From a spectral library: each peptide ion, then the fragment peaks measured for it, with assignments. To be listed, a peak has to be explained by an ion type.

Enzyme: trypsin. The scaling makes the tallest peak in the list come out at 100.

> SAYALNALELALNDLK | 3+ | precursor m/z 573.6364
86.095 [51] [imm L/I]
131.082 [22] [a2]
235.107 [18] [int. AY]
322.134 [33] [b3]
489.263 [25] [y4]
506.270 [22] [b5]
602.358 [96] [y5]
656.362 [19] [y6-NH3]
673.323 [22] [b7-H2O]
673.381 [100] [y6]
674.304 [36] [b7-NH3]
691.332 [80] [b7]
769.425 [11] [y7-NH3]
786.469 [85] [y7]
787.400 [19] [b8-NH3]
915.474 [37] [b9-H2O]
915.507 [91] [y8]
933.464 [19] [b9]
1213.658 [15] [y11]
Conf.: confident